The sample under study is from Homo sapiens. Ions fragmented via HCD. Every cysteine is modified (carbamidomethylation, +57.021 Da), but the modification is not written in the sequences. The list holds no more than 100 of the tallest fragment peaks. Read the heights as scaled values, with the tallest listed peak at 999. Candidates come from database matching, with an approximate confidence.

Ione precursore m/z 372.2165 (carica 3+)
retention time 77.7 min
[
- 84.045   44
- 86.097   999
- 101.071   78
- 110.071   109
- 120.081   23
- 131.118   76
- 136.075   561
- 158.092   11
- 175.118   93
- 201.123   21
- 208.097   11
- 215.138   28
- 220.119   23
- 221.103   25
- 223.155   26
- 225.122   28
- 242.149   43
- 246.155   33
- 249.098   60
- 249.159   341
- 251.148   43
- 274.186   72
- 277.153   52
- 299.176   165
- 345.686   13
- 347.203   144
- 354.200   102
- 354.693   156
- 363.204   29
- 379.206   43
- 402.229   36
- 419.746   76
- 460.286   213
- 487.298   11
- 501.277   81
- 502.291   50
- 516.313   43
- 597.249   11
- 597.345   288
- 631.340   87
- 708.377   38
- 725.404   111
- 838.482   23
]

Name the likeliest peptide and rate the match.
1) LYLQHLTAR - 99%

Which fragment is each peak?
imm. L/I 86.097, imm. Y 136.075, a2 249.159, y5 597.345, y4 460.286, y5(2+) 299.176, y6-17(2+) 354.693, y3 347.203, y6 725.404, imm. H 110.071, y6-18(2+) 354.200, y1 175.118, y8(2+) 501.277, imm. Q 101.071, y7(2+) 419.746, b2 277.153, imm. Q-17 84.045, internal LQ 242.149, internal LQH 379.206, internal HL 251.148, y6-17 708.377, y2 246.155, y6(2+) 363.204, internal LT 215.138, internal HL-28 223.155, y7 838.482, y1-17 158.092

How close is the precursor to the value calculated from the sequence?
The computed m/z is 372.2171; the error is therefore -1.6 ppm.

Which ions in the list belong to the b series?
b2.

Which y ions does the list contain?
y1, y2, y3, y4, y5, y6, y7 and y8.

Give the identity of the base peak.
The peak at m/z 86.097 is assigned to imm. L/I, which represents the immonium ion of leucine or isoleucine.